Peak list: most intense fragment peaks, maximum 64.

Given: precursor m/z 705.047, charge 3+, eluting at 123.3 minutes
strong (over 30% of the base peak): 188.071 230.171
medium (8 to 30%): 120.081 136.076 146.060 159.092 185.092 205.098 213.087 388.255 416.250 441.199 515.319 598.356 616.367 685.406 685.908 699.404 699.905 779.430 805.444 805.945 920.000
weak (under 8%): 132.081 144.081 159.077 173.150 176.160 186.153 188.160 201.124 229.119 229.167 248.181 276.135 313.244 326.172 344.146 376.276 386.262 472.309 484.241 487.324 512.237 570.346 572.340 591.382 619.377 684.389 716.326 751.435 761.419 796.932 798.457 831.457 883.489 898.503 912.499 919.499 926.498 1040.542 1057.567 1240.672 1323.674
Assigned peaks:
205.10  y1 +W
276.14  y2 +A
716.33  y6
416.25  b1 +(tmt)-W
515.32  b2 +V
616.37  b3 +T
779.43  b4 +Y
926.50  b5 +F
1040.54  b6 +N
699.40  b7++ +K(tmt)
805.44  b9++ +PD
919.50  b11++ +ID
598.36  b3-H2O
761.42  b4-H2O
796.93  b9-NH3++
388.26  a1
487.32  a2
751.44  a4
898.50  a5
326.17  internal-PDI
344.15  internal-DID
441.20  internal-PDID
512.24  internal-PDIDA
570.35  internal-K(tmt)PD
619.38  internal-FNK(tmt)
684.39  internal-NK(tmt)PD
120.08  imm. F
136.08  imm. Y
159.09  imm. W
230.17  tag ion
699.91  b7++ isotope
805.95  b9++ isotope
920.00  b11++ isotope
Candidate sequences: {"(tmt)-WVTYFNK(tmt)PDIDAW": 0.99}
Formula: C97[13C]8H147N19[15N]2O25
Explained intensity: 64%
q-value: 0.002
Species: Mus musculus
Observed mass: 2112.119 Da
Specificity: one end was not made by the enzyme

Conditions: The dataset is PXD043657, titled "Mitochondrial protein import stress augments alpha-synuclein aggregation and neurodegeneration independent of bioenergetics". The sample was prepared from Mus musculus. Sample conditions: material: spinal cord, Triton X-100 insoluble fraction; extract: 0.5% Triton X-100 insoluble fraction. For digestion, trypsin was used. The mass spectrometer used for acquisition was Orbitrap Fusion Lumos.